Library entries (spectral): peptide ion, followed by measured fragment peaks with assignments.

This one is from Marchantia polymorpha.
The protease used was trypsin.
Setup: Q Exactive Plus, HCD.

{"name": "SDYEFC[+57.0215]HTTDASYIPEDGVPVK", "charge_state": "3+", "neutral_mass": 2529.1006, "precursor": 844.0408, "mz": [119.049,120.081,129.102,130.086,136.075,147.112,157.060,169.133,175.071,197.128,199.107,203.066,223.107,227.102,249.159,251.102,293.112,325.222,342.129,343.233,366.128,399.150,420.726,470.223,477.268,495.170,498.218,499.322,595.267,597.729,614.349,628.727,655.242,664.248,687.749,694.341,698.757,707.764,743.392,758.291,762.284,766.792,780.294,822.437,840.444,902.346,939.339,953.528,1040.377,1100.510,1101.509,1116.592,1141.429,1194.447,1203.628,1256.451,1309.479,1327.487,1396.508,1414.519,1549.578,1559.571,1577.580,1690.665], "i": [3,3,3,3,69,9,2,3,2,4,3,4,3,6,4,5,4,2,6,47,4,5,47,10,4,3,14,9,3,2,8,4,2,3,2,3,11,4,5,2,3,2,2,2,100,3,2,9,3,2,2,4,3,2,3,5,2,7,17,10,2,10,7,5], "ion": ["","imm. F","y1-H2O","y1-NH3","imm. Y","y1","","int. VP-CO","a2","int. VP","int. PE-CO","b2","int. SY-CO","int. PE","","int. SY","int. YE","y3-H2O","int. PED","y3","b3","int. PEDG","y8²⁺","","y9²⁺","b4","int. PEDGV","y5","int. PEDGVP","","y6","b10²⁺","b11-H2O²⁺","b11²⁺","","","b12-H2O²⁺","b12²⁺","y7","","","","b13-H2O²⁺","y8-H2O","y8","","","y9","b8","","","y10","b9","","y11","b10","b11-H2O","b11","b12-H2O","b12","a13","b13-H2O","b13","b14"]}
Posterior probability: 0.99

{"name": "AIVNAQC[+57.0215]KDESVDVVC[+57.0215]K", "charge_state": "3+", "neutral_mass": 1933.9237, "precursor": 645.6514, "mz": [129.102,130.087,133.043,147.113,157.134,158.093,185.129,185.146,185.164,186.087,187.107,200.103,213.159,214.118,215.103,239.176,260.107,271.122,272.104,284.197,285.156,289.133,307.143,314.144,348.434,406.213,413.213,505.280,506.276,620.309,623.769,669.806,719.378,724.826,725.323,733.838,734.330,769.354,774.334,806.412,808.859,816.358,817.370,817.863,826.375,846.334,867.392,875.909,881.392,932.453,933.372,935.446,945.398,997.386,1032.453,1050.476,1132.482,1178.560,1246.529,1338.602,1339.586,1345.600,1663.963,1906.474], "i": [9,2,4,7,100,2,58,2,4,2,2,2,2,12,3,2,3,2,3,5,6,10,43,3,2,17,2,13,2,17,5,7,8,5,9,7,2,20,2,9,3,2,3,9,33,3,6,51,2,2,2,5,3,2,4,10,3,5,6,7,3,4,2,2], "ion": ["y1-H2O","y1-NH3","imm. C(cam)","y1","a2","int. NA-CO","b2","","int. IV-CO","int. NA","int. SV","int. AQ","int. IV","int. VN","int. VD","","int. VC[+57.0215]","","","b3","int. VNA","y2-H2O","y2","int. NAQ","","y3","int. VNAQ","y4","","y5","","y11²⁺","y6","y12-H2O²⁺","y12-NH3²⁺","y12²⁺","","y13²⁺","","y7","","","y14-H2O²⁺","y14-NH3²⁺","y14²⁺","","y15-NH3²⁺","y15²⁺","","y16²⁺","","y8","","","","y9","","y10","","y11","","","",""]}
Posterior probability: 0.99

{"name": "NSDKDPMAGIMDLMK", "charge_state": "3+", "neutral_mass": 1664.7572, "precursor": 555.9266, "mz": [104.053,115.086,129.066,129.102,130.086,136.075,143.118,147.113,157.060,169.133,171.112,174.087,199.180,201.123,202.082,214.154,217.136,226.118,227.175,228.134,242.149,244.128,244.165,247.074,249.160,278.153,320.631,329.144,347.661,348.152,356.666,359.155,360.158,380.668,391.237,417.178,428.177,442.227,446.188,456.243,488.216,506.263,530.265,542.218,543.197,560.230,571.341,596.262,598.247,601.295,637.303,639.281,640.254,657.283,750.388,771.291,785.475,788.322,807.408,833.430,878.444,884.542,916.378,1106.538], "i": [86,10,7,29,10,13,31,28,8,11,8,18,42,8,19,7,11,7,37,10,11,9,16,10,10,28,9,19,9,15,27,9,30,8,29,12,8,11,10,7,8,26,12,26,11,59,8,7,7,8,100,8,12,42,18,7,22,27,87,7,75,26,22,15], "ion": ["imm. M","","int. AG","y1-H2O","y1-NH3","","int. GI-CO","y1","","","int. GI","a2","","","b2","","","","","","int. AGI","int. DK","","int. MD","","y2","b6-NH3²⁺","b6²⁺","","","","int. DKD","int. IMD","","y3","int. GIMD","b4-NH3","","int. SDKD","","","y4","","b5-H2O","","b5","","","","","y5","","b6-NH3","b6","y6","b7-NH3","","b7","y7","","y8","","b9","y10"]}
Posterior probability: 0.99

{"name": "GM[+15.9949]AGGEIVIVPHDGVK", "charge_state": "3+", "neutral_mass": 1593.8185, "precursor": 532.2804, "mz": [113.071,115.050,120.081,124.039,129.102,130.086,141.065,147.113,185.164,186.087,186.123,187.071,188.037,205.064,212.102,213.160,229.093,235.118,244.091,276.101,278.147,283.139,287.135,300.163,303.201,315.130,322.186,326.673,328.161,329.181,350.146,357.176,376.210,400.219,418.227,428.211,455.186,456.251,478.240,482.282,506.234,519.186,524.244,527.281,550.298,555.287,568.274,571.282,632.272,634.326,652.340,667.337,679.342,684.371,713.325,718.367,731.336,736.360,751.408,780.421,835.439,864.489,963.559,1076.632], "i": [6,7,3,55,4,3,5,4,10,3,5,7,31,32,3,8,23,5,10,6,5,5,3,11,4,13,19,20,4,3,7,6,3,7,9,4,5,10,3,3,12,5,5,6,7,15,10,3,9,6,100,14,5,3,3,3,11,42,22,7,6,31,20,4], "ion": ["","int. GG","","","y1-H2O","y1-NH3","b2-CH4SO","y1","int. IV-CO","int. AGG","","int. GE","","b2","b3-CH4SO","int. IV","","int. PH","int. GGE","b3","y5²⁺","","","","y3","int. AGGE","","y6²⁺","","","int. PHD","int. GGEI","y7²⁺","y4-H2O","y4","","b6-CH4SO","","","y9²⁺","int. PHDGV","b6","","","","y5","b7-CH4SO","","b7","y6-H2O","y6","b8-CH4SO","","","b8-H2O","","b8","","y7","b9-CH4SO","","y8","y9","y10"]}
Posterior probability: 0.99